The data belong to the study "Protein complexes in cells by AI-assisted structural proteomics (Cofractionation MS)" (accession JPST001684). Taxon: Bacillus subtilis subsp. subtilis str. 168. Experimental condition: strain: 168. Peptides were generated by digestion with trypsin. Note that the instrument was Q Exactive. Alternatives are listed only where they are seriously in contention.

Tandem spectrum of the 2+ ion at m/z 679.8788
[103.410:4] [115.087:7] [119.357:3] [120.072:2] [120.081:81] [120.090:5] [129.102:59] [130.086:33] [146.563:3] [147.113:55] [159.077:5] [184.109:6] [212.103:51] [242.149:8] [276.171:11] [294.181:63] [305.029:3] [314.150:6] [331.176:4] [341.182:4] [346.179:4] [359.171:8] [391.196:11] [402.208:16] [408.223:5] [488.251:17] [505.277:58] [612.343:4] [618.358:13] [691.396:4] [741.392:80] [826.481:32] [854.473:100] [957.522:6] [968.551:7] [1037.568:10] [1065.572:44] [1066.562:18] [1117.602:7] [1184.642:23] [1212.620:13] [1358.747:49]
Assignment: TGSRPIELPNFK (probable)
Theoretical neutral mass: 1357.7354 Da | Precursor mass error: +5.6 ppm | Matched intensity: 91% | Bond coverage: 8 of 11 | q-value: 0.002 | Taxon: Bacillus subtilis | Measured neutral mass: 1357.743 Da | Order not fixed by the main ion series: T1-G2, S3-R4, P5-I6
Annotated peaks: 854.47 b8 | 120.08 imm(F) | 741.39 b7 | 294.18 y2 | 129.10 y1-H2O | 505.28 y4 | 147.11 y1 | 212.10 int. PN | 1358.75 p | 1065.57 b10 | 130.09 y1-NH3 | 826.48 a8 | 1184.64 a11 | 488.25 y4-NH3 | 402.21 b4 | 1212.62 b11 | 618.36 y5 | 276.17 y2-H2O | 391.20 y3-NH3 | 1037.57 a10 | 359.17 int. PNF | 957.52 y8 | 184.11 int. PN-CO | 159.08 b2 | 408.22 y3 | 612.34 b6